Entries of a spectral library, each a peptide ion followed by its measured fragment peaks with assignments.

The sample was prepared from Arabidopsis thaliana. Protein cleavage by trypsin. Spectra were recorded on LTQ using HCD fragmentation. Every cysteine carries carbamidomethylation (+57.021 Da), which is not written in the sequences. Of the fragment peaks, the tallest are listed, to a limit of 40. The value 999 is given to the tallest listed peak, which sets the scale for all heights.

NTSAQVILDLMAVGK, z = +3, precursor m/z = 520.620
101.0710	98	Imm-Q
104.0530	263	Imm-M
120.0807	309	?
129.1017	108	y1-H2O
133.0856	999	?
136.0755	101	?
147.1125	139	y1
166.0858	136	?
177.1117	404	?
188.1026	129	a2
199.1798	97	?
201.1235	118	internal LD-CO
204.1339	317	y2
216.0975	247	b2
229.1174	174	internal LD
247.0738	158	?
287.1337	129	internal SAQ
299.0605	256	?
301.0587	123	?
303.2014	250	y3
342.2017	121	internal ILD
356.1544	141	b4-H2O
360.1576	161	internal DLM
374.2385	243	y4
431.1944	202	internal DLMA
441.2496	89	?
502.2212	258	b5
503.3020	147	?
505.2799	206	y5
515.3249	89	?
570.2902	91	?
583.2831	238	b6-H2O
584.2698	191	b6-NH3
601.2922	299	b6
618.3623	225	y6
683.3763	107	?
733.3895	379	y7
796.4558	129	?
846.4736	376	y8
911.4838	191	?
ID confidence: confident, 99%